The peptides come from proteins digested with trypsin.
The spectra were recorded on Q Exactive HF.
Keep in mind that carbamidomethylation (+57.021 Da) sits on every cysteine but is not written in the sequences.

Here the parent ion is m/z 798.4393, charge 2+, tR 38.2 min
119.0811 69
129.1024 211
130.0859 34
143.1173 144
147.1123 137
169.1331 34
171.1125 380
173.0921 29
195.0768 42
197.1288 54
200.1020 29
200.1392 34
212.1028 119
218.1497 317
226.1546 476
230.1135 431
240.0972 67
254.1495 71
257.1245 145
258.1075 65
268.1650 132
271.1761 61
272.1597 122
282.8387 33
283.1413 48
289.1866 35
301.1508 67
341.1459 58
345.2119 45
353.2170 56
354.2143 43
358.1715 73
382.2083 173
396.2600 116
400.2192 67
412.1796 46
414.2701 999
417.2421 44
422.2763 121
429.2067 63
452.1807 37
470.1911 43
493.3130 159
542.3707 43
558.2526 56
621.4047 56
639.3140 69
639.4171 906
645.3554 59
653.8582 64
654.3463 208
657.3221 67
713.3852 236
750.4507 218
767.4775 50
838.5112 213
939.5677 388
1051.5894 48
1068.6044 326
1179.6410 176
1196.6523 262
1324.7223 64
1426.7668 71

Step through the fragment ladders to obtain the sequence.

Precursor neutral mass is 1594.864 Da (m/z 798.4393, charge state 2+).

y series, read from the C-terminus, beginning at water plus a proton (19.018):
y1 147.1123: +128.0945 = K
y2 218.1497: +71.0374 = A
y4 414.2701: +196.1204 = a gap that could be P + V
y5 542.3707: +128.1006 = K
y6 639.4171: +97.0464 = P
y7 767.4775: +128.0604 = Q
y8 838.5112: +71.0337 = A
y9 939.5677: +101.0565 = T
y10 1068.6044: +129.0367 = E
y11 1196.6523: +128.0479 = Q
y12 1324.7223: +128.0700 = Q
From the last y ion to the whole peptide (MH+): 271.15 = a gap that this step does not resolve

b ions in order from the N-terminus, measured from a proton (1.007):
b2 171.1125: +170.1052 = a gap that could be A + V, or G + L/I
b3 272.1597: +101.0472 = T
b4 400.2192: +128.0595 = Q
b6 657.3221: +257.1029 = a gap that could be A + W, or C(+57.02) + P, or E + Q

Putting the steps together: <170.1052>TQQETAQPK<196.1204>AK. This is not a full sequence.

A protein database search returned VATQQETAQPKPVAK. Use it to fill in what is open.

170.1052: VA, 170.106 by calculation
196.1204: PV, 196.121 by calculation
Its calculated mass is 1594.868 Da, and the precursor gives 1594.864.

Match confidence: 99%
Ion assignments: y1 147.1123, y2 218.1497, y4 414.2701, y5 542.3707, y6 639.4171, y7 767.4775, y8 838.5112, y9 939.5677, y10 1068.6044, y11 1196.6523, y12 1324.7223, y13++ 713.3852, b2 171.1125, b3 272.1597, b4 400.2192, b6 657.3221, y1-H2O 129.1024, y1-NH3 130.0859, y2-H2O 200.1392, y4-H2O 396.2600, y7-NH3 750.4507, y11-NH3 1179.6410, y12-H2O++ 653.8582, y12-NH3++ 654.3463, b3-H2O 254.1495, b4-H2O 382.2083, b6-H2O 639.3140, a2 143.1173, int. PV-CO 169.1331, int. AT 173.0921, int. PV 197.1288, int. AQ 200.1020, int. TQ-H2O 212.1028, int. PK 226.1546, int. TQ 230.1135, int. QE-H2O 240.0972, int. QQ 257.1245, int. QE 258.1075, int. PVA 268.1650, int. ATQ-H2O 283.1413, int. ATQ 301.1508, int. QPK 354.2143, int. TQQ 358.1715, int. PKPV 422.2763, int. ATQQ 429.2067, int. PKPVA 493.3130